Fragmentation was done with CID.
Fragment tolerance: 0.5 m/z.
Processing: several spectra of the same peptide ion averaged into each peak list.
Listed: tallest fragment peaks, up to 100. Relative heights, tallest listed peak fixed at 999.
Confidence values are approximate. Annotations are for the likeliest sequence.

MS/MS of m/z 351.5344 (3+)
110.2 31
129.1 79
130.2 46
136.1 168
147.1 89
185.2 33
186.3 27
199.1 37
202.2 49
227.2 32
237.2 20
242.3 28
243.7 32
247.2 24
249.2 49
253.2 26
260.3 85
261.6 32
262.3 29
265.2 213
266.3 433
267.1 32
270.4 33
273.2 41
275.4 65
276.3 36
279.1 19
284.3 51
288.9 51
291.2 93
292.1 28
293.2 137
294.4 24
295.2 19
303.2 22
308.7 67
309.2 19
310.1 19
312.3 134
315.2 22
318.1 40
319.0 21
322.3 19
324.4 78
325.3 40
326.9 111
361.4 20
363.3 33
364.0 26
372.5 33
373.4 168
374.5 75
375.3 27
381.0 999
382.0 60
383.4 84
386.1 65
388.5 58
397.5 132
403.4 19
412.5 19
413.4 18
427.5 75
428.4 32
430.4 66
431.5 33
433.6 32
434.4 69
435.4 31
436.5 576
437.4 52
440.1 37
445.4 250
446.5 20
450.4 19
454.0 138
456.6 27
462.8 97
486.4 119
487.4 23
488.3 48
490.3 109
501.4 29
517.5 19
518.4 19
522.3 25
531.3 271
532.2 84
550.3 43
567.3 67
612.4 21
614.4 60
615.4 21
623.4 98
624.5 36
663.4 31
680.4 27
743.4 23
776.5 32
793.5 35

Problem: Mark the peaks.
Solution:
  147.1 y1 +K
  260.3 y2 +L
  373.4 y3 +L
  486.4 y4 +L
  623.4 y5 +H
  312.3 y5^2+
  381.0 y6^2+ +H
  445.4 y7^2+ +E
  293.2 b2 +YE
  567.3 b4 +HH
  680.4 b5 +L
  793.5 b6 +L
  397.5 b6^2+
  454.0 b7^2+ +L
  436.5 y7-H2O^2+
  265.2 a2 or b6^3+
  110.2 imm. H
  136.1 imm. Y
  487.4 y4 iso1
  624.5 y5 iso1

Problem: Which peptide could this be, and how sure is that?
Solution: {"YEHHLLLK": "high, 99%"}

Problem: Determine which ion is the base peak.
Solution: Ion y6^2+ is the peak at m/z 381.0: the last 6 residues (HHLLLK), charge 2+.

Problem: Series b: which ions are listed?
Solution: b2, b4, b5, b6 and b7.

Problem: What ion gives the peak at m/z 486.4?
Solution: m/z 486.4 is assigned as y4, that is, the last 4 residues (LLLK), charge 1+.

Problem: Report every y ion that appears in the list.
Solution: y1, y2, y3, y4, y5, y6 and y7.